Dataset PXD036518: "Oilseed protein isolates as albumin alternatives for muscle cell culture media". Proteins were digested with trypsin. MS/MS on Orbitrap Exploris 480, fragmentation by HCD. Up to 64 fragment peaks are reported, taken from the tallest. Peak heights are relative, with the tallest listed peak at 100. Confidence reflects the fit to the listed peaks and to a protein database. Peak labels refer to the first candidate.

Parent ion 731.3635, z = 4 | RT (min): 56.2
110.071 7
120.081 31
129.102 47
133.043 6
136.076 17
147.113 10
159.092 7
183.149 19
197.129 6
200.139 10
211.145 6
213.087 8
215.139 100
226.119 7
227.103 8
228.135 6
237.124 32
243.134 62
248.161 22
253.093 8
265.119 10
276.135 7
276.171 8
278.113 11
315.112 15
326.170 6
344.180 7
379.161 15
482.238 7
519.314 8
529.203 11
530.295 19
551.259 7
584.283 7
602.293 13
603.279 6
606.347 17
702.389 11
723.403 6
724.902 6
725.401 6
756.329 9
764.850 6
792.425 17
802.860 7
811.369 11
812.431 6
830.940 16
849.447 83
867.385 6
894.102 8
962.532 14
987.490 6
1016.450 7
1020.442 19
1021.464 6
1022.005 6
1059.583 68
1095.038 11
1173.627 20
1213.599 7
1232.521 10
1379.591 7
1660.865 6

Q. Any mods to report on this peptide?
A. Nope.

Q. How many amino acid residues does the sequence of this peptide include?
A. Length: 25 residues.

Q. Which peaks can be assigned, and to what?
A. 147.113 -> y1; 248.161 -> y2; 519.314 -> y5; 606.347 -> y6; 792.425 -> y7; 849.447 -> y8; 962.532 -> y9; 1059.583 -> y10; 530.295 -> y10^2+; 1173.627 -> y11; 724.902 -> y13^2+; 1660.865 -> y15; 830.940 -> y15^2+; 1095.038 -> y19^2+; 894.102 -> y23^3+; 243.134 -> b2; 344.180 -> b3; 811.369 -> b13^2+; 129.102 -> y1-H2O; 326.170 -> b3-H2O; 603.279 -> b5-H2O; 215.139 -> a2; 183.149 -> int(PI-CO); 200.139 -> int(NI-CO); 211.145 -> int(PI); 213.087 -> int(DP); 228.135 -> int(NI); 237.124 -> int(TY-CO); 253.093 -> int(HD); 265.119 -> int(TY); 276.171 -> int(FK); 278.113 -> int(YN); 379.161 -> int(TYN); 529.203 -> int(FEHD); 602.293 -> int(PDFKN); 110.071 -> Imm-H; 120.081 -> Imm-F; 136.076 -> Imm-Y; 159.092 -> Imm-W; 725.401 -> y13^2+ isotope

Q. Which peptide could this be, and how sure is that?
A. LETYNIFEHDPDFKNPIGWSTAVTK (0.99)

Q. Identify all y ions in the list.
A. y1, y2, y5, y6, y7, y8, y9, y10, y11, y13, y15, y19 and y23.